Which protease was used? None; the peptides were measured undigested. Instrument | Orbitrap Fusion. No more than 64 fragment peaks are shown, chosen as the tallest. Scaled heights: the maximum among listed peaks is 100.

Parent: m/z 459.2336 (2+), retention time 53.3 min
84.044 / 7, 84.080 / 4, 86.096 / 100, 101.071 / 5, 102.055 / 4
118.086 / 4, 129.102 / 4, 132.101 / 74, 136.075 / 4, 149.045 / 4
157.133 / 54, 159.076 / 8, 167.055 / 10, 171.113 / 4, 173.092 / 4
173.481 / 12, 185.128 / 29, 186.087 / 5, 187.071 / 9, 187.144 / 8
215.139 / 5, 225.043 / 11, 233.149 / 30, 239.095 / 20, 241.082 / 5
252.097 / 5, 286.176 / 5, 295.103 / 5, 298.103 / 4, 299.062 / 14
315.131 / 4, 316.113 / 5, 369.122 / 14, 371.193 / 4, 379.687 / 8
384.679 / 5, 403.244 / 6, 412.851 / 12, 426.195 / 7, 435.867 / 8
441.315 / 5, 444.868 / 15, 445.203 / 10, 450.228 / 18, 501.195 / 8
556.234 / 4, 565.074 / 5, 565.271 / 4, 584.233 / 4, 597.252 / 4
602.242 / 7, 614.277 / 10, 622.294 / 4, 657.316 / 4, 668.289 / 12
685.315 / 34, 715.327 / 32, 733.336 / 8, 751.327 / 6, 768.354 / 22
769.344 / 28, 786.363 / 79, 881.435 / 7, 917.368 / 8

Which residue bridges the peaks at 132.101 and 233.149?
The gap equals 101.048 and corresponds to threonine (T), which has a residue mass of 101.048.

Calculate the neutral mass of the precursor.
916.453 Da, calculated as (m/z − 1.00728) × 2.

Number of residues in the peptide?
The peptide has 9 residues.

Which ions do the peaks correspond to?
84.04: imm. E-H2O, 86.10: imm. L/I, 102.06: imm. E, 132.10: y(1), 157.13: a(2), 159.08: internal-GE-CO, 171.11: internal-LG, 173.09: internal-AT, 185.13: b(2), 186.09: internal-NA, 187.07: internal-GE, 215.14: y(2)-H2O, 233.15: y(2), 286.18: y(3)-H2O, 298.10: internal-GEE-H2O, 315.13: internal-ENA, 316.11: internal-GEE, 371.19: b(4), 450.23: prec-H2O^2+, 597.25: b(6)-NH3, 614.28: b(6), 657.32: a(7), 668.29: b(7)-NH3, 685.32: b(7), 715.33: y(7)-H2O, 733.34: y(7), 768.35: b(8)-H2O, 786.36: b(8)

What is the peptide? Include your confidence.
ALGEENATL, firm

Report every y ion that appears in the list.
y1, y2 and y7.

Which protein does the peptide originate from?
Nuclear factor interleukin-3-regulated protein (NFIL3, Q16649), residues 107 to 115.

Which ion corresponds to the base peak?
m/z 86.096 is due to imm. L/I, that is, the immonium ion of leucine or isoleucine.

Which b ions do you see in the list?
b2, b4, b6, b7 and b8.